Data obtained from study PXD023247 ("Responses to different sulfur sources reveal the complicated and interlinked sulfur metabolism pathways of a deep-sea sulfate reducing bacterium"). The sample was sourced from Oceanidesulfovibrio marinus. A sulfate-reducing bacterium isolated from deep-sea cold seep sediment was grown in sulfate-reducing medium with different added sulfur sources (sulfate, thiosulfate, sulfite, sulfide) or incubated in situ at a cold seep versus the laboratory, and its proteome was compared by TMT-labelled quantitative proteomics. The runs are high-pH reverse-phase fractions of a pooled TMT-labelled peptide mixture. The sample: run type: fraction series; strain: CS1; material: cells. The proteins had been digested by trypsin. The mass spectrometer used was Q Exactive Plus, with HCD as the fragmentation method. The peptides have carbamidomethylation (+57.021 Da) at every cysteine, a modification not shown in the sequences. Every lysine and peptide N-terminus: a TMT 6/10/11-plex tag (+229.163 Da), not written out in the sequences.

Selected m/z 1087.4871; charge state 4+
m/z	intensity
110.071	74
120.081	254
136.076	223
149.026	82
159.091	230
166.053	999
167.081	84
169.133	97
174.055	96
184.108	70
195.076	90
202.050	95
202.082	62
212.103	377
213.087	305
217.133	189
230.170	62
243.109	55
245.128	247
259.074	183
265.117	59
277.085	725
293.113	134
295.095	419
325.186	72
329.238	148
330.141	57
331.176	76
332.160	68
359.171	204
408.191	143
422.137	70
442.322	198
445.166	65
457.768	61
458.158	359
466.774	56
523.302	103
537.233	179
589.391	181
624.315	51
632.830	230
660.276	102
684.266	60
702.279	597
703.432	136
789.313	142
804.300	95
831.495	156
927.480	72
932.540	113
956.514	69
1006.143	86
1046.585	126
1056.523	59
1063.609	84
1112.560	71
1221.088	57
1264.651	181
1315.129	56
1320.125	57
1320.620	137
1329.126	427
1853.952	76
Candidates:
1. VLFNQTNW[Dioxidation]PVQAGHPCIGCSEPNFWDQNSPFYEM[Oxidation]: 90%
Error: +1.3 ppm; Share of listed intensity explained: 80%; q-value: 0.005
Peak assignments: Imm-H 110.071 | Imm-F 120.081 | Imm-Y 136.076 | Imm-W 159.091 | y1 166.053 | internal-PN-CO 184.108 | internal-NS 202.082 | internal-PN 212.103 | internal-PF-CO 217.133 | intact tag 230.170 | internal-NQ 243.109 | internal-PF 245.128 | internal-YE-CO 265.117 | y2-H2O 277.085 | internal-YE 293.113 | y2 295.095 | internal-PVQ 325.186 | b1 329.238 | internal-QNS 330.141 | internal-SPF 332.160 | internal-PNF 359.171 | internal-PFY 408.191 | b2 442.322 | internal-DQNS 445.166 | y3 458.158 | internal-PFYE 537.233 | b3 589.391 | internal-PNFWD 660.276 | y5-H2O 684.266 | y5 702.279 | b4 703.432 | y6 789.313 | b5 831.495 | b14²⁺ 927.480 | b6 932.540 | b7 1046.585 | b17²⁺ 1112.560 | b19²⁺ 1221.088 | b8 1264.651 | b21-H2O²⁺ 1320.125 | b21-NH3²⁺ 1320.620 | b21²⁺ 1329.126 | b14 1853.952